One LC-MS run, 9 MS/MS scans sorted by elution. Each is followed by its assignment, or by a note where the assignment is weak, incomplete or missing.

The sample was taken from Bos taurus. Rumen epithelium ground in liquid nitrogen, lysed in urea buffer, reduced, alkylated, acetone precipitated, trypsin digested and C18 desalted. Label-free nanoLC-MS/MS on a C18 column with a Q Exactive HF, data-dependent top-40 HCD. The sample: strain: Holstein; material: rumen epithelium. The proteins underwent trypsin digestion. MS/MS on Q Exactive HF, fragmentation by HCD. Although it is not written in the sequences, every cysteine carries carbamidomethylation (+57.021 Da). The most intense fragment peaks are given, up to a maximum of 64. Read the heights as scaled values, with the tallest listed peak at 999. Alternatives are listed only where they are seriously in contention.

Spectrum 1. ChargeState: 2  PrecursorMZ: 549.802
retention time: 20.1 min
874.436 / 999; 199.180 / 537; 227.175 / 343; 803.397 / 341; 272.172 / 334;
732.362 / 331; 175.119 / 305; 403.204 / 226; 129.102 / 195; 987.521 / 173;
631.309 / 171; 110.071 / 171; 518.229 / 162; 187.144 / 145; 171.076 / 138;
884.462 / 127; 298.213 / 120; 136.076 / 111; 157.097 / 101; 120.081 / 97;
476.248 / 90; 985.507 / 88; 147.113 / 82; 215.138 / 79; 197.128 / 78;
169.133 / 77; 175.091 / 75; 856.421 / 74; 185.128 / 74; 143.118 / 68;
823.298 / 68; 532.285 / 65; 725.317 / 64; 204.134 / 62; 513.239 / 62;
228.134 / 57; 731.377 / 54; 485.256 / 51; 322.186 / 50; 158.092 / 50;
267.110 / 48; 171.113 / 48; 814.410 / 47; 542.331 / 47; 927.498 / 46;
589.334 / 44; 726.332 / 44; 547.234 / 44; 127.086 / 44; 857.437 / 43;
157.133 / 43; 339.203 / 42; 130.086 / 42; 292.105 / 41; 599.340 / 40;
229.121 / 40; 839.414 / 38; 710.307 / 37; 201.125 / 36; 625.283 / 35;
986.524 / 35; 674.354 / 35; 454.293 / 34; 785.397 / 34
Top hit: ITGEVMHALK, 0.90
Explained peaks:
y1: 147.113
y5: 599.340
y8: 884.462
y9: 985.507
b2: 215.138
b6: 631.309
b8: 839.414
y1-H2O: 129.102
y1-NH3: 130.086
b2-H2O: 197.128
a2: 187.144
H immonium: 110.071

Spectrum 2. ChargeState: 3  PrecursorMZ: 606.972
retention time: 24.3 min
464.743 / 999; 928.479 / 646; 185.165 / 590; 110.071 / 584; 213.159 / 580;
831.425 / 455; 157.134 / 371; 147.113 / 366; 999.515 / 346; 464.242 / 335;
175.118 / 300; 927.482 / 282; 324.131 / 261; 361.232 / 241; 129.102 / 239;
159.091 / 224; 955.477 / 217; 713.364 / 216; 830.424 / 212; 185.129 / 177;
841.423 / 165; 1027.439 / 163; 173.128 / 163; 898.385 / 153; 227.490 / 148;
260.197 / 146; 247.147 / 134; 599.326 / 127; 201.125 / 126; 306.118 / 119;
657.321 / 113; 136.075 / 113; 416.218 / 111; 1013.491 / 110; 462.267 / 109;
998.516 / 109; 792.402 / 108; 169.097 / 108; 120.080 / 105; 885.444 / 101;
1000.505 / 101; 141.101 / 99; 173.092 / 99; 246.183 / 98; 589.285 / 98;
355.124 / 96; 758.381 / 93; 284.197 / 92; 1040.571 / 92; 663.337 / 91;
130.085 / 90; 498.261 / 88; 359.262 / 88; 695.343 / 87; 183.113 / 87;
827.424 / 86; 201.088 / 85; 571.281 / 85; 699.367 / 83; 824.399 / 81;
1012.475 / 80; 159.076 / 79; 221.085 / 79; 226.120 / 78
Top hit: GEHVALANWQNHSSLR, 0.99
Explained peaks:
y1: 175.118
y4: 462.267
y5: 599.326
y6: 713.364
y7: 841.423
y9^2: 571.281
y11^2: 663.337
b3: 324.131
b8: 792.402
y7-NH3: 824.399
b3-H2O: 306.118
a2: 159.076
internal-VAL: 284.197
H immonium: 110.071
W immonium: 159.091

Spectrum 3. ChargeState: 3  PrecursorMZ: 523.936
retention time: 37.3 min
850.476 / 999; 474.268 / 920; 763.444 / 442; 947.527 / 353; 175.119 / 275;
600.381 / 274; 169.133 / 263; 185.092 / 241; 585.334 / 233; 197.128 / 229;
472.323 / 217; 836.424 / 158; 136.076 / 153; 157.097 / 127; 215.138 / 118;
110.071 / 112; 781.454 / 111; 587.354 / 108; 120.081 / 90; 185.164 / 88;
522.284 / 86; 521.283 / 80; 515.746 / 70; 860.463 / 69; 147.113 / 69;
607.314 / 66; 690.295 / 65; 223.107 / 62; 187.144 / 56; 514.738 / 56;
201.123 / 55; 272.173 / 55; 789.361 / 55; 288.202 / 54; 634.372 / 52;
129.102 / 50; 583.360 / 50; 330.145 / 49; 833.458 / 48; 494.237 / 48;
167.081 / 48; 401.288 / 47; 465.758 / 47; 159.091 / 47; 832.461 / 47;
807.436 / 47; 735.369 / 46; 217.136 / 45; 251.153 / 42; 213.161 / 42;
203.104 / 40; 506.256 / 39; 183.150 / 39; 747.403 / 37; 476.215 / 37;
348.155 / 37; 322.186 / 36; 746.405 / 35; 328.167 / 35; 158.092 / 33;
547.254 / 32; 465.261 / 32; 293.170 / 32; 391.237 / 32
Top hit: GGHFYQVPVPLAER, 0.85; else something else, 0.15
Explained peaks:
y1: 175.119
y5: 585.334
y5^2: 293.170
y7: 781.454
b6: 690.295
b7: 789.361
y1-NH3: 158.092
y7-H2O: 763.444
H immonium: 110.071
F immonium: 120.081
Y immonium: 136.076
Further peaks fit a co-eluting peptide: VPSYQALLR, charge 2, m/z 523.80; its peaks: b2 197.128, y2 288.202, y3 401.288, y4 472.323, y5 600.381, y7 850.476, y8 947.527

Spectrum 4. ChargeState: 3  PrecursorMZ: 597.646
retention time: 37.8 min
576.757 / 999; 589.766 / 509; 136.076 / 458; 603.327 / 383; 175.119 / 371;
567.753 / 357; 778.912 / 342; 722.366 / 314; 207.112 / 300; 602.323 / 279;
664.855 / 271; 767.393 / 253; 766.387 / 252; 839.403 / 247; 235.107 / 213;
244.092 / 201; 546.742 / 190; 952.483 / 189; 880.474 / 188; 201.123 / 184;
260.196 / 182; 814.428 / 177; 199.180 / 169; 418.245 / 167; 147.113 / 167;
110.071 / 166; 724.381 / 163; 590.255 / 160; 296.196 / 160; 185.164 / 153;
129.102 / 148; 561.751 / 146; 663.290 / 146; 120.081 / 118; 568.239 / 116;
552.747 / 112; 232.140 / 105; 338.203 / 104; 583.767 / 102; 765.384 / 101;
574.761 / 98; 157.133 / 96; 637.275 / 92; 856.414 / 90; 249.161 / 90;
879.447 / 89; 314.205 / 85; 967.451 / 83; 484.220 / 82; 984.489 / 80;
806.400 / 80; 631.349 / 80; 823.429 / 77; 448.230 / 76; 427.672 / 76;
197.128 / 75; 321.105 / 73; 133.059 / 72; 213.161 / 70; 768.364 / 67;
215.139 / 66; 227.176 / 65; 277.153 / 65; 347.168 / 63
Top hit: YALDYETLIRPHSGR, 0.90
Explained peaks:
y1: 175.119
y2: 232.140
y11^2: 664.855
y12^2: 722.366
y13^2: 778.912
y14^2: 814.428
b2: 235.107
a2: 207.112
H immonium: 110.071
Y immonium: 136.076

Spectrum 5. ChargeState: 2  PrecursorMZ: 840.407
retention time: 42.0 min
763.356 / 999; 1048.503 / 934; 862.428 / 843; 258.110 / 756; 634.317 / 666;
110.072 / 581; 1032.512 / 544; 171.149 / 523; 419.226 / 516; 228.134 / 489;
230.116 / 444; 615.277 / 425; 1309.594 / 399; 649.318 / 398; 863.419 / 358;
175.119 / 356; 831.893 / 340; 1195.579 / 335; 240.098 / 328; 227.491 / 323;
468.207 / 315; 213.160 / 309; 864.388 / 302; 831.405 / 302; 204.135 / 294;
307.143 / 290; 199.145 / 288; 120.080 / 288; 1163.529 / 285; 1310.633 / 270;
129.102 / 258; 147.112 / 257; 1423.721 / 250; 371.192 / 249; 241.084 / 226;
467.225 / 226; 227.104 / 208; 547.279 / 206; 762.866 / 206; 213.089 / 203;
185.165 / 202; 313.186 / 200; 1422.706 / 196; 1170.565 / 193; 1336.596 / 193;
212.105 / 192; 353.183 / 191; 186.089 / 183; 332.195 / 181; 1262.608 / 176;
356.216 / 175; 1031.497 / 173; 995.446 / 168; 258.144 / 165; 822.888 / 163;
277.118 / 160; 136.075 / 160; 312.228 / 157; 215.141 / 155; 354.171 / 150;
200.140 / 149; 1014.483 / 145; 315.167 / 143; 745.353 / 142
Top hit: QEINFWVESQSQGK, 0.99
Explained peaks:
y1: 147.112
y2: 204.135
y3: 332.195
y4: 419.226
y5: 547.279
y6: 634.317
y7: 763.356
y8: 862.428
y9: 1048.503
y10: 1195.579
y11: 1309.594
y12: 1422.706
b2: 258.110
b3: 371.192
y1-H2O: 129.102
y3-NH3: 315.167
y7-H2O: 745.353
y9-NH3: 1031.497
b2-H2O: 240.098
b2-NH3: 241.084
b3-H2O: 353.183
b3-NH3: 354.171
b4-H2O: 467.225
b4-NH3: 468.207
b5-NH3: 615.277
a2: 230.116
precursor-H2O^2: 831.405
precursor-NH3^2: 831.893
internal-QG: 186.089
internal-IN-CO: 200.140
internal-IN: 228.134
F immonium: 120.080
y12+i: 1423.721

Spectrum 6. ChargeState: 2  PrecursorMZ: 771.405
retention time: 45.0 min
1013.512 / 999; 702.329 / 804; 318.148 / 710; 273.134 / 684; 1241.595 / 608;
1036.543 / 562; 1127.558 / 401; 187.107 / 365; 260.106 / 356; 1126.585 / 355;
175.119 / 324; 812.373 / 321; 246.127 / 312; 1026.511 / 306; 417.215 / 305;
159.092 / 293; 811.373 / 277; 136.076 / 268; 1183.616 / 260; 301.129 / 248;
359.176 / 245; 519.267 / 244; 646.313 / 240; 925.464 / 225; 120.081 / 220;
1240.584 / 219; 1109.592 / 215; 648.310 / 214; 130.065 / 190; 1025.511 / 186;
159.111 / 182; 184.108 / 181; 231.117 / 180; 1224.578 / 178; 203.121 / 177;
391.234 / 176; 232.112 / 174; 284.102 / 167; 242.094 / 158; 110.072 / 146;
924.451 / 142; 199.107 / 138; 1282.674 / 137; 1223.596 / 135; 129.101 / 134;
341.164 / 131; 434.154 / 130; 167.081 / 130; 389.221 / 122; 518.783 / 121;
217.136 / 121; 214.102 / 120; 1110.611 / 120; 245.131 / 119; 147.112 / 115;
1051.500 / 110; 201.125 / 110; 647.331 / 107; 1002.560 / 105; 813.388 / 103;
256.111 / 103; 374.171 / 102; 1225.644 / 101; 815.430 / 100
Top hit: QMVFPFESGKPFK, 0.90
Explained peaks:
y1: 147.112
y3: 391.234
y9: 1036.543
y9^2: 518.783
y10: 1183.616
y11: 1282.674
b2: 260.106
b3: 359.176
y1-H2O: 129.101
b2-H2O: 242.094
b3-H2O: 341.164
a2: 232.112
F immonium: 120.081
Further peaks fit a co-eluting peptide: NWNTTLYEGTWR, charge 2, m/z 770.86; its peaks: y1 175.119, b2 301.129, y4 519.267, y5 648.310, y6 811.373, y7 924.451, y8 1025.511

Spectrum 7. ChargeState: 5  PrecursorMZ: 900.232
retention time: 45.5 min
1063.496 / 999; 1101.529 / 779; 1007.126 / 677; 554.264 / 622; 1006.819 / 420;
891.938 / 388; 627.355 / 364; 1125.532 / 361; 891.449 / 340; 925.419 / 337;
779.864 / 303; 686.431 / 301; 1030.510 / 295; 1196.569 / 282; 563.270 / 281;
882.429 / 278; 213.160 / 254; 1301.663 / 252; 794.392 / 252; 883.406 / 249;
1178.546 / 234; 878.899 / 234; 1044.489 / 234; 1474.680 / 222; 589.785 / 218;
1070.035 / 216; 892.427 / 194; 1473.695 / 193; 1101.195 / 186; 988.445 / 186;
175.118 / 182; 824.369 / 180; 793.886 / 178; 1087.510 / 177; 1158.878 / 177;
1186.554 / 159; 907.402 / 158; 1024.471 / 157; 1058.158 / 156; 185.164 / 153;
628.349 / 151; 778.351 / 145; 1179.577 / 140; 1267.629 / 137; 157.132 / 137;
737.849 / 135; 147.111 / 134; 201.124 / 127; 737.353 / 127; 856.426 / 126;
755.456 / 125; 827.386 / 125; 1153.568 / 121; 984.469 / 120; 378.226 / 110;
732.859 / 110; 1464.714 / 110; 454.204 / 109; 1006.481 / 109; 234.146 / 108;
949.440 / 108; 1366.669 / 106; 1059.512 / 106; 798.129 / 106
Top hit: ALCNHEVTVTAIGIGDMFHEKHESENLYSIACDKPQQVR, 0.90
Explained peaks:
y1: 175.118
y5: 627.355
y6: 755.456
y6^2: 378.226
y8: 1030.510
y9: 1101.529
y11: 1301.663
y12: 1464.714
y12^2: 732.859
y18^2: 1087.510
y23^3: 949.440
y26^3: 1044.489
y27^3: 1063.496
y28^3: 1101.195
b7: 824.369
b8: 925.419
b9: 1024.471
b10: 1125.532
b10^2: 563.270
b11: 1196.569
b13: 1366.669
b17^2: 891.938
b8-H2O: 907.402
b8-H2O^2: 454.204
b9-H2O: 1006.481
b10-H2O^2: 554.264
b11-H2O: 1178.546
b11-H2O^2: 589.785
b17-NH3^2: 883.406
b21-H2O^2: 1153.568
a2: 157.132
internal-VT: 201.124

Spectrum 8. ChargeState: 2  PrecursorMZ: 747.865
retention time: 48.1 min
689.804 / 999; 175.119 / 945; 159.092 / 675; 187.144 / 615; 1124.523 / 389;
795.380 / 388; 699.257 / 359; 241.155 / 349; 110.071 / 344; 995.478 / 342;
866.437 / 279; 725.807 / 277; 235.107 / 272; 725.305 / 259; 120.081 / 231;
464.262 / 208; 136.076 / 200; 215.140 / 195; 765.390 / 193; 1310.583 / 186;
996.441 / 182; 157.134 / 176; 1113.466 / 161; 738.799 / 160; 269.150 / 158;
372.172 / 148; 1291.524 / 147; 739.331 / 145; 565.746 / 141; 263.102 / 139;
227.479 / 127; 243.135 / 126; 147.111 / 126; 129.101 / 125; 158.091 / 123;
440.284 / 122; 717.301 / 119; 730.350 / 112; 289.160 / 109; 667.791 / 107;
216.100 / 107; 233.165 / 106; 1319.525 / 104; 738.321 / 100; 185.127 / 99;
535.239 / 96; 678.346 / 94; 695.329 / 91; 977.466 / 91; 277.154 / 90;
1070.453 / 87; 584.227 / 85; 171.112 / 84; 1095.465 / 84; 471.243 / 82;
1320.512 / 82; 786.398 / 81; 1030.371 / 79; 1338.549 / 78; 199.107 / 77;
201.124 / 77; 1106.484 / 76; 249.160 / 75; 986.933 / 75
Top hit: ALWEETSFQLDR, 0.99
Explained peaks:
y1: 175.119
y6: 765.390
y7: 866.437
y8: 995.478
y9: 1124.523
b2: 185.127
y1-NH3: 158.091
y8-H2O: 977.466
a2: 157.134
F immonium: 120.081
W immonium: 159.092

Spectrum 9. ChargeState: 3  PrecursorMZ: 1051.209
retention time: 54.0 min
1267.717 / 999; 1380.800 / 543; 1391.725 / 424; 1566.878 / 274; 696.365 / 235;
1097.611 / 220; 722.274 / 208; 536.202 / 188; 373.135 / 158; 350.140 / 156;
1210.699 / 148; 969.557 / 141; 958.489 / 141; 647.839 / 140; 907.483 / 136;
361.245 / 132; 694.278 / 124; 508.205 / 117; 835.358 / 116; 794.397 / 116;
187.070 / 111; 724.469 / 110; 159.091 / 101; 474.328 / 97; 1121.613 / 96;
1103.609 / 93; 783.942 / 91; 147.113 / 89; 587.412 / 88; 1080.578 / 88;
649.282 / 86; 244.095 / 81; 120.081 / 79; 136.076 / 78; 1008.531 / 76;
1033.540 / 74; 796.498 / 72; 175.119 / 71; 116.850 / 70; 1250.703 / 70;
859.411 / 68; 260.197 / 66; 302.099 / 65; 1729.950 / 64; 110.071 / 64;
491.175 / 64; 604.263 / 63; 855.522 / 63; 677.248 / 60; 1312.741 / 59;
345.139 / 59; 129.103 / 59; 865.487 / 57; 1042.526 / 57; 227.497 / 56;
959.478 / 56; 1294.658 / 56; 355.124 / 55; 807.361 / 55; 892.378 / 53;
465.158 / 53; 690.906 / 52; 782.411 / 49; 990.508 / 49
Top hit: VLSGSGSEAAVPSVCFLVPPPNQEALEAVAR, 0.60; else something else, 0.40
Explained peaks:
y1: 175.119
y12: 1294.658
y12^2: 647.839
y13: 1391.725
y13^2: 696.365
b10: 859.411
b11: 958.489
F immonium: 120.081